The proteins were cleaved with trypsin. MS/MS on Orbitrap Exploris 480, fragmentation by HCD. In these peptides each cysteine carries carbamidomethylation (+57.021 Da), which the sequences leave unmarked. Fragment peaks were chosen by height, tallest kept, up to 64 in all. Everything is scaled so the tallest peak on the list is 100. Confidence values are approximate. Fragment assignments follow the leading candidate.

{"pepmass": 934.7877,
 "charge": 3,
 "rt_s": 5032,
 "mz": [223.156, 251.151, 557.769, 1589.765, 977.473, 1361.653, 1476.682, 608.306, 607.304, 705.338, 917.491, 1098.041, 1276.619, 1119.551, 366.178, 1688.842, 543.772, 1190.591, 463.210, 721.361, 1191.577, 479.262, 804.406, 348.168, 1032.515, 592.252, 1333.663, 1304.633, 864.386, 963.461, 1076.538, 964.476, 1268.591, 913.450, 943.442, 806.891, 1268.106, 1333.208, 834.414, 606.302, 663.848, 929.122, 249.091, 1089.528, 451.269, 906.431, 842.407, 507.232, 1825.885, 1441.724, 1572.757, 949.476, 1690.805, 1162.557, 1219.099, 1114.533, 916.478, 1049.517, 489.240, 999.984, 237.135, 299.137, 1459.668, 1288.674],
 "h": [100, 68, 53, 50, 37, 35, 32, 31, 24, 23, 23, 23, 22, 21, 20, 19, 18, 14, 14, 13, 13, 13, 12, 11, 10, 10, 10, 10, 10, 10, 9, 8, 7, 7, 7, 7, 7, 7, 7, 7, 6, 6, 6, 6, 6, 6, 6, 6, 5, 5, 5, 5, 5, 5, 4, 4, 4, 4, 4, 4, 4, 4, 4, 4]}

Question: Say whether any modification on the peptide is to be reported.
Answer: No modification to report.

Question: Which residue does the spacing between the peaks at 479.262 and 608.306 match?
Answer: Delta = 129.044; match: glutamate (E) (residue mass 129.043).

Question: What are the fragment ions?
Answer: 223.156 a2, 237.135 int. HV, 251.151 b2, 299.137 int. PSN, 348.168 b3-H2O, 366.178 b3, 451.269 a4, 463.210 y3, 479.262 b4, 489.240 b9++, 507.232 int. PSNAH, 557.769 b10++, 592.252 y4, 606.302 int. PSNAHV, 607.304 b11++, 608.306 b5, 663.848 b12++, 705.338 y5, 721.361 b13++, 804.406 y6, 806.891 b15++, 842.407 b16++, 906.431 b8, 913.450 y16++, 917.491 y7, 929.122 p-NH3+++, 943.442 b18++, 949.476 a9, 977.473 b9, 999.984 b19++, 1032.515 y8, 1049.517 b20++, 1089.528 y20-NH3++, 1098.041 y20++, 1114.533 b10, 1119.551 y9, 1162.557 y21++, 1190.591 y10, 1219.099 y22++, 1268.106 y23-NH3++, 1276.619 y23++, 1304.633 y11, 1361.653 y12, 1441.724 b13, 1476.682 y13, 1589.765 y14, 1688.842 y15, 1825.885 y16

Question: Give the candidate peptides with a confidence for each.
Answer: HIDIEPSNAHVLDGNASDLVLECQR
Probability: 99%

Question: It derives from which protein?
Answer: Glucosamine-6-phosphate isomerase (101746460, A0A8R2AKN6), residues 96 to 120.

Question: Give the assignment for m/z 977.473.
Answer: Identity of m/z 977.473: b9 - the first 9 residues (HIDIEPSNA), charge 1+.

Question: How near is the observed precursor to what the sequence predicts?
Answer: Since the calculated m/z is 934.7874, the error works out to +0.4 ppm.

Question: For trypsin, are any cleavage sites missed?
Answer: None present.